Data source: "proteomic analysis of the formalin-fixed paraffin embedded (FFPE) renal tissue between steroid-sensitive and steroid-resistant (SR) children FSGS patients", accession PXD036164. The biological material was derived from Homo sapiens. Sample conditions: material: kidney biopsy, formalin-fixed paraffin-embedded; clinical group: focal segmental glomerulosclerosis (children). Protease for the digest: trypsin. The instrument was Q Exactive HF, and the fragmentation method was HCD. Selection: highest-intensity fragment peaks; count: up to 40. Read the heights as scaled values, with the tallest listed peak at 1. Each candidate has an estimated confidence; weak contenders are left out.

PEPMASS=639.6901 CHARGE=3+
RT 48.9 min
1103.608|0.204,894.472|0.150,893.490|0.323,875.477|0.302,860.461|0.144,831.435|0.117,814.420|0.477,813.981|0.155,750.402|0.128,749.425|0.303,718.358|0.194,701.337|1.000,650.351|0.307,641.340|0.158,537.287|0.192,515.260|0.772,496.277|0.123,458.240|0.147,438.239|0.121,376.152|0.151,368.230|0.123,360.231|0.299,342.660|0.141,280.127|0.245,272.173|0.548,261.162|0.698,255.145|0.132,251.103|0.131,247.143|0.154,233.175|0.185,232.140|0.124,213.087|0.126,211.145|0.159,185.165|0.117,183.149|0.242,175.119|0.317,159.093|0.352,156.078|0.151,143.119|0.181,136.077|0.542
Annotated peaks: y1 (175.119), y2 (272.173), y4 (458.240), y5 (515.260), y6 (701.337), y7 (814.420), b5 (537.287), b6 (650.351), b7 (749.425), b9 (893.490), b11 (1103.608), y2-NH3 (255.145), y6-NH3++ (342.660), b9-H2O (875.477), b9-H2O++ (438.239), int. PI-CO (183.149), int. PI (211.145), immonium W (159.093)
Shortlist:
  ASLH[+57.0215]ALVGSPIIWGGEPR	weak, 55%
  [+57.0215]-ASLHALVGSPIIWGGEPR	very weak, 15%